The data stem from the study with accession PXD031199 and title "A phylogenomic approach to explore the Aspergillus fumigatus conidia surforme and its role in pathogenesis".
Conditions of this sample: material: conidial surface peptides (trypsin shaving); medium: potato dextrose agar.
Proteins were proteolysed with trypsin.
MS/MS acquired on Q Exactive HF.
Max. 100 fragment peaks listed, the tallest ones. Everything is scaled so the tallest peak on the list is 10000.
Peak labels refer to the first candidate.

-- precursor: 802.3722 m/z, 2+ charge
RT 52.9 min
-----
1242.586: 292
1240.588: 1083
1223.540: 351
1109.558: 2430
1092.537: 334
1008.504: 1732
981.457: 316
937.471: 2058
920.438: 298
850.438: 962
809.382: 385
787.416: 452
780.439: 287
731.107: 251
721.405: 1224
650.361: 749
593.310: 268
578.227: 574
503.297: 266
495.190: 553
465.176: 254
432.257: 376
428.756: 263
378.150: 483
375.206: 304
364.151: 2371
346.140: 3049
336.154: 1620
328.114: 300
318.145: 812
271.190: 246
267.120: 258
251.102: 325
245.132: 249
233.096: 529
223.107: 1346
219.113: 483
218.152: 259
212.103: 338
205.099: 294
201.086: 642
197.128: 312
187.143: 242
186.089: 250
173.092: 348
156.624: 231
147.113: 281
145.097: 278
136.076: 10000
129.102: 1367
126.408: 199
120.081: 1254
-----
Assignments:
y(1) 147.113
y(3) 432.257
y(4) 503.297
y(5) 650.361
y(6) 721.405
y(7) 850.438
y(8) 937.471
y(9) 1008.504
y(10) 1109.558
y(11) 1240.588
b(2) 201.086
b(3) 364.151
b(4) 495.190
y(1)-H2O 129.102
y(8)-NH3 920.438
y(10)-NH3 1092.537
b(3)-H2O 346.140
b(5)-H2O 578.227
a(2) 173.092
a(3) 336.154
internal MT-CO 205.099
internal AF 219.113
internal SY-CO 223.107
internal MT 233.096
internal SY 251.102
imm F 120.081
imm Y 136.076
Candidate: (+42.01)-ASYMTASEAFAREK, 99%
Explained intensity: 82%
Cleavages seen: 11 of 13
Order not fixed by the main ion series: A1-S2, R12-E13